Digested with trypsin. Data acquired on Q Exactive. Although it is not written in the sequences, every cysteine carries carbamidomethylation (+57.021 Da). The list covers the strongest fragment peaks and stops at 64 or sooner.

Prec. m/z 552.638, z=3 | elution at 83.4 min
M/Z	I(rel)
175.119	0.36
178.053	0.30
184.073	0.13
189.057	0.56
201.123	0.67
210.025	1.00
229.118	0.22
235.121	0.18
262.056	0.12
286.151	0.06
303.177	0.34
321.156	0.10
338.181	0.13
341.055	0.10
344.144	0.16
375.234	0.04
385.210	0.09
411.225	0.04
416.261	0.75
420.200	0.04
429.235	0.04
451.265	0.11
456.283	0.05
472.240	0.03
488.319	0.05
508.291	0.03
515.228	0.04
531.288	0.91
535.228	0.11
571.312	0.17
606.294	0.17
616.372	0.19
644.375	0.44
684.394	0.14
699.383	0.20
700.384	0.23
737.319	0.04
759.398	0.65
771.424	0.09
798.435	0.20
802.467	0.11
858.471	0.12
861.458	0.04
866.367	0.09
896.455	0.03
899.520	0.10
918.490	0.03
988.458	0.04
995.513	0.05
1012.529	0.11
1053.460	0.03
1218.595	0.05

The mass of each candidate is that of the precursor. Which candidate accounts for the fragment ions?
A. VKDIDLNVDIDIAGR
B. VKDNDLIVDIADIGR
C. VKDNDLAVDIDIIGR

A = VKDIDLNVDIDIAGR. Matched b and y ions by option: 12 for A, 7 for B and 1 for C.

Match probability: 99%
Peaks accounted for:
531.288  y5
416.261  y4
201.123  int. DI-CO
759.398  y7
644.375  y6
175.119  y1
303.177  y3
229.118  int. DI
798.435  b7
571.312  b5
344.144  int. DID
684.394  b6
858.471  y8
1012.529  b9
286.151  y3-NH3
995.513  b9-NH3
456.283  b4
472.240  int. KDID